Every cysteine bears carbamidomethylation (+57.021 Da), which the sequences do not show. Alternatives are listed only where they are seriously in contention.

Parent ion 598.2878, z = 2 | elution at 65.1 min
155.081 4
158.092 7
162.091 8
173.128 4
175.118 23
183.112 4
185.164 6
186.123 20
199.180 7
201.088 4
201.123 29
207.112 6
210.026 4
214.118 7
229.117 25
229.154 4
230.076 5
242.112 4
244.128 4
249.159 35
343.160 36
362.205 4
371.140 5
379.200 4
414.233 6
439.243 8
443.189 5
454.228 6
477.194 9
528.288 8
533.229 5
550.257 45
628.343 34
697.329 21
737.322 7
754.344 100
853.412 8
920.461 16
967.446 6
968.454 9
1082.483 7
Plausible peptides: {"IDNVGFGSGSSR": "high, 99%"}
Mods: none
Calculated mass: 1194.5629 Da
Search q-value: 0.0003
Fragment matches: 175.118: y1, 550.257: y6, 697.329: y7, 754.344: y8, 853.412: y9, 1082.483: y11, 229.117: b2, 343.160: b3, 158.092: y1-NH3, 533.229: y6-NH3, 737.322: y8-NH3, 201.123: a2, 186.123: NV-CO internal, 214.118: NV internal, 230.076: DN internal

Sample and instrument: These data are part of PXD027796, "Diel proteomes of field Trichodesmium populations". Sample details: organism: Trichodesmium; material: colonies of mixed morphology; setting: open ocean surface, subtropical Atlantic; extract: SDS protein extract, tryptic digest. The protease used was trypsin. Instrument used: Q Exactive HF.